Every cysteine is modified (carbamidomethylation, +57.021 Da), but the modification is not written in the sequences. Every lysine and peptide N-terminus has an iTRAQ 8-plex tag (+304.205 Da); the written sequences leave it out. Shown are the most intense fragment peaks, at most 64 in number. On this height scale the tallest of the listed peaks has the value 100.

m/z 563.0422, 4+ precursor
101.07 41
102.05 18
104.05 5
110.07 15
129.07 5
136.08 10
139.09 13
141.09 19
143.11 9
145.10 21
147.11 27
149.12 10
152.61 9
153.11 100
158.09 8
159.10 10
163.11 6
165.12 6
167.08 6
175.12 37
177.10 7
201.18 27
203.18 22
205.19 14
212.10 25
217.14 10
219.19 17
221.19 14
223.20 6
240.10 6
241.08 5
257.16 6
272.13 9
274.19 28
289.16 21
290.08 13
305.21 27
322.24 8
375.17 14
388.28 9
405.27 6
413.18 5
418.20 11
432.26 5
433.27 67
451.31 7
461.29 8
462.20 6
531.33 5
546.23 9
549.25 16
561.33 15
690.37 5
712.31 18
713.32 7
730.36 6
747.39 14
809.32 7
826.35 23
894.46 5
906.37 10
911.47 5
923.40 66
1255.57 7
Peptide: QQEGFKPNYMENR [0.99]
Calculated monoisotopic mass: 2248.1520 Da
Precursor error: -5.5 ppm
Bond coverage: 12 of 12
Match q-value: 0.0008
Protein match: Paraspeckle component 1 (PSPC1, A0A452EWV1)
Position in protein: 372-384
Protein's organism: Capra hircus
Order not shown by the fragments: none
Explained peaks: 101.07 -> Imm-Q, 102.05 -> Imm-E, 104.05 -> Imm-M, 136.08 -> Imm-Y, 158.09 -> y1-NH3, 175.12 -> y1, 272.13 -> y2-NH3, 289.16 -> y2, 375.17 -> int PNY, 405.27 -> a1, 418.20 -> y3, 433.27 -> b1, 462.20 -> y7++, 549.25 -> y4, 561.33 -> b2, 690.37 -> b3, 712.31 -> y5, 730.36 -> b4-NH3, 747.39 -> b4, 809.32 -> y6-NH3, 826.35 -> y6, 894.46 -> b5, 906.37 -> y7-NH3, 923.40 -> y7

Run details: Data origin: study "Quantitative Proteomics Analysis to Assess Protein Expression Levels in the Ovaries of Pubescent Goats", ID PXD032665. Taxon: Capra hircus. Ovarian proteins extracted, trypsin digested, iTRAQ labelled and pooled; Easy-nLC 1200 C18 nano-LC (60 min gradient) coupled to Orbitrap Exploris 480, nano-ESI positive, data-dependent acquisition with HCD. Recorded for this sample: strain: Anhui white goat; material: ovary; itraq mix: prepubertal and pubertal ovaries. Protein digestion was performed with trypsin.